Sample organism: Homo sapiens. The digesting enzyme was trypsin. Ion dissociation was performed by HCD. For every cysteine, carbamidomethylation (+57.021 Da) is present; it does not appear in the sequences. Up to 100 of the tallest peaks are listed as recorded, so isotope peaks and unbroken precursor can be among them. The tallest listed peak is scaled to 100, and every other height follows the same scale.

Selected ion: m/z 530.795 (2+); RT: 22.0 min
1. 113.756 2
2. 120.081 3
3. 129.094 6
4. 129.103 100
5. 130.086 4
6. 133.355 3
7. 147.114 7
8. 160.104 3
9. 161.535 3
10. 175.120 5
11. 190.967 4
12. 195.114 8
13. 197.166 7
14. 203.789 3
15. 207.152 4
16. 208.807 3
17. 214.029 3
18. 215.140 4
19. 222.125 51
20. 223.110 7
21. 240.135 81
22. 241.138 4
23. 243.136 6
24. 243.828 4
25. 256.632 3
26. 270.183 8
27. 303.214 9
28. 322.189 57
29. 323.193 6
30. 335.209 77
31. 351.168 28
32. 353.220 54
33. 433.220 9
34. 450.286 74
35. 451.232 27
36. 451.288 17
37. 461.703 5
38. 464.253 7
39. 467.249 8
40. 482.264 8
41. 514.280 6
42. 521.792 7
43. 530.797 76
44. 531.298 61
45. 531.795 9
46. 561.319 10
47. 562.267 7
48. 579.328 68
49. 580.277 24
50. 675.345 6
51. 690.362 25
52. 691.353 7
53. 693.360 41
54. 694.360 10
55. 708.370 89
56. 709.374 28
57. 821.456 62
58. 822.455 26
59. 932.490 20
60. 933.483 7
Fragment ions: y1-H2O (129.103); y5 (708.370); b2 (240.135); b3-H2O (335.209); precursor++ (530.797); y3 (450.286); y4 (579.328); y6 (821.456); precursor++ iso1 (531.298); b3 (353.220); b2-H2O (222.125); y5 iso1 (709.374); y6 iso1 (822.455); y5-H2O (690.362); y3 iso1 (451.288); y4-H2O (561.319); precursor++ iso2 (531.795); internal EFR (433.220); y2 (303.214); b4 (482.264); b2-NH3 (223.110); y1 (147.114); internal EEFR (562.267); b4-H2O (464.253); precursor-H2O++ (521.792); internal LE (243.136); internal LE-CO (215.140); y1-NH3 (130.086); b2 iso1 (241.138); immonium F (120.081)
Top hit: [Gln->pyro-Glu]-QKLEEFRK
Chance of being right: 99%
Competing matches: none
Modified residues: cyclisation to pyroglutamate on the N-terminus
Chemical formula: C48H77N13O14
Calculated monoisotopic mass: 1059.5713 Da
Explained intensity: 75%
Source protein: SURP and G-patch domain-containing protein 1 (SUGP1, Q8IWZ8)